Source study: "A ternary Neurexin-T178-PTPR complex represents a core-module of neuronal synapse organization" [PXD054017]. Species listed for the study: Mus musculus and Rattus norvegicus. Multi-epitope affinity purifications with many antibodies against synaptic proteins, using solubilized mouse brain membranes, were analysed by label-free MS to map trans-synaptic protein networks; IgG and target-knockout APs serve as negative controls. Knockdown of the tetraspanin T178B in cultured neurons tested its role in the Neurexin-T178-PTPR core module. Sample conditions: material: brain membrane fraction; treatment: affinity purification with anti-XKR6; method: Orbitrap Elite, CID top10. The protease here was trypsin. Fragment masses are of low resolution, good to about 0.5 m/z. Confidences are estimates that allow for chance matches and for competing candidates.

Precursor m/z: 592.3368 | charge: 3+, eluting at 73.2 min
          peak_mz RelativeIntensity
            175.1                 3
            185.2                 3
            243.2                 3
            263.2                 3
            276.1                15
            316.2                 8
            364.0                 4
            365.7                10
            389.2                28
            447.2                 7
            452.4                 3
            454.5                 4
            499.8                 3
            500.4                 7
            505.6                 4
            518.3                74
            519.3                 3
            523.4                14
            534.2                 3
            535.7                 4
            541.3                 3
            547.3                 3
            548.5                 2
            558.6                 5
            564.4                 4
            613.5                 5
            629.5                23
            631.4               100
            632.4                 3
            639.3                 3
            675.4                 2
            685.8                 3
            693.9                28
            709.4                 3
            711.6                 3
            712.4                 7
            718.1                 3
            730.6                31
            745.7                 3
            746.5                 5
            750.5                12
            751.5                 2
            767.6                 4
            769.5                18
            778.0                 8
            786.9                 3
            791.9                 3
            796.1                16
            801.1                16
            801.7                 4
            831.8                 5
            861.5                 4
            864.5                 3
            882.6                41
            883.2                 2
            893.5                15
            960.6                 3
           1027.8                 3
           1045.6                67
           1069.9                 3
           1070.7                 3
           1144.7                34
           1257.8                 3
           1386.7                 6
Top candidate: IAVGLEEGLYVIELTR
Estimated confidence: high, 99%
Chemical formula: C81H135N19O25 | Calculated monoisotopic mass: 1773.9877 Da | Backbone bonds with an ion: 12 of 15 | Observed mass: 1773.989 Da
Fragment annotation: y1 at 175.1 | b2 at 185.2 | y2 at 276.1 | y5^2+ at 316.2 | y6^2+ at 365.7 | y3 at 389.2 | b5 at 454.5 | y4-H2O at 500.4 | y4 at 518.3 | y4 13C at 519.3 | b10^2+ or y9-H2O^2+ at 523.4 | y5-H2O at 613.5 | b12^2+ at 629.5 | y5 at 631.4 | y5 13C at 632.4 | b13^2+ at 693.9 | y12^2+ at 718.1 | y6 at 730.6 | y13^2+ at 746.5 | b14^2+ at 750.5 | b8 at 769.5 | b15-H2O^2+ at 791.9 | y14^2+ at 796.1 | b15^2+ at 801.1 | b9 at 882.6 | y7 at 893.5 | b10 at 1045.6 | b11 at 1144.7 | b12 at 1257.8 | b13 at 1386.7